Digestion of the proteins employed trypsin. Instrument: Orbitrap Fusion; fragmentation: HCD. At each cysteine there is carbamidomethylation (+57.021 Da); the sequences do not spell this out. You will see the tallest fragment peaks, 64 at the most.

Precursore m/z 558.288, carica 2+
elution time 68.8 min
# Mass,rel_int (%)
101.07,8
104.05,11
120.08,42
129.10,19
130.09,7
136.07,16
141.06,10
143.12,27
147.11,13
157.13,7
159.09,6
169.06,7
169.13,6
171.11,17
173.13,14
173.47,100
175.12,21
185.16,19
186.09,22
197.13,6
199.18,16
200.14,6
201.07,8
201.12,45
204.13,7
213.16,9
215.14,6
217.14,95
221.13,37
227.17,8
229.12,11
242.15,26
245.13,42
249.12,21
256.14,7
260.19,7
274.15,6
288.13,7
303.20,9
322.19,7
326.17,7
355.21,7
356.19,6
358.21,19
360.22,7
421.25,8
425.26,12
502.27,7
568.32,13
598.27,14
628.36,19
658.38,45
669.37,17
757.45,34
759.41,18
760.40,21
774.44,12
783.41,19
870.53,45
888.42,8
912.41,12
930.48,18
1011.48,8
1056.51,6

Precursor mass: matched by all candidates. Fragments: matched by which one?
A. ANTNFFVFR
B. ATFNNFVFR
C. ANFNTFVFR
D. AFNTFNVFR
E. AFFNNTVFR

The answer is ANFNTFVFR, option C. Totals of matched b and y ions: 6 for A, 4 for B, 8 for C, 4 for D and 3 for E.

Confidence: 99%
Fragment ions:
ion	m/z
y1	175.12
y2	322.19
y3	421.25
y4	568.32
y5	669.37
y6	783.41
y7	930.48
b2	186.09
b2-17	169.06
imm F	120.08